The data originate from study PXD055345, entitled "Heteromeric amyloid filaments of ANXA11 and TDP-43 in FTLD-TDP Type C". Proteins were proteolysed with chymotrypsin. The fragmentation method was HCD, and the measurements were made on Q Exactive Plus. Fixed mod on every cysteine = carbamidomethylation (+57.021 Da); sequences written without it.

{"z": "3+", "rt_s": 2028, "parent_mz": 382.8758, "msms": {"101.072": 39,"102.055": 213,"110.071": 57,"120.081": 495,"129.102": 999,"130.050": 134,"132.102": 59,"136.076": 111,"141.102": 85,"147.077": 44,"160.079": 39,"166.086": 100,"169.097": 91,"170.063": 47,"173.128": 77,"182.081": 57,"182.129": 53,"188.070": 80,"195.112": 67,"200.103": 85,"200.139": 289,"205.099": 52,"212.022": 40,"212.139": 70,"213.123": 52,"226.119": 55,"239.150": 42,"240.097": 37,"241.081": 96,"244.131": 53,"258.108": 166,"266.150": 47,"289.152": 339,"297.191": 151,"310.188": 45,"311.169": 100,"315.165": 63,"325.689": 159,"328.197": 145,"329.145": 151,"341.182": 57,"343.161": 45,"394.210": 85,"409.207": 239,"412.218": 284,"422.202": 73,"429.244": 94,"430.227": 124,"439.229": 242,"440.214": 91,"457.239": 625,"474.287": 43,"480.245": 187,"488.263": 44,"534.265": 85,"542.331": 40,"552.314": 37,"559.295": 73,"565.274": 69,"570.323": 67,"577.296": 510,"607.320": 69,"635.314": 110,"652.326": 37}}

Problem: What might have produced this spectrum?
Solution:
#1 KAQELPAKDF [firm, 99%]

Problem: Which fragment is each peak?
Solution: [(101.072, "Imm-Q"), (102.055, "Imm-E"), (120.081, "Imm-F"), (141.102, "internal-PA-CO"), (166.086, "y_1"), (169.097, "internal-PA"), (182.129, "b_2-H2O"), (200.103, "internal-AQ"), (200.139, "b_2"), (240.097, "internal-QE-H2O"), (244.131, "internal-KD"), (258.108, "internal-QE"), (289.152, "y_5^2"), (297.191, "internal-PAK"), (310.188, "b_3-H2O"), (311.169, "b_3-NH3"), (315.165, "internal-AKD"), (328.197, "b_3"), (329.145, "internal-AQE"), (409.207, "y_3"), (412.218, "internal-PAKD"), (429.244, "a_4"), (439.229, "b_4-H2O"), (440.214, "b_4-NH3"), (457.239, "b_4"), (480.245, "y_4"), (542.331, "a_5"), (552.314, "b_5-H2O"), (570.323, "b_5"), (577.296, "y_5")]

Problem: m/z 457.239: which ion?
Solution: Peak at m/z 457.239, assigned b_4: the first 4 residues (KAQE), charge 1+.

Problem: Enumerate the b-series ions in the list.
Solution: b2, b3, b4 and b5.

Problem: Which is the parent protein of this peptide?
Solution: Synaptotagmin-7 (SYT7, O43581), residues 158 to 167.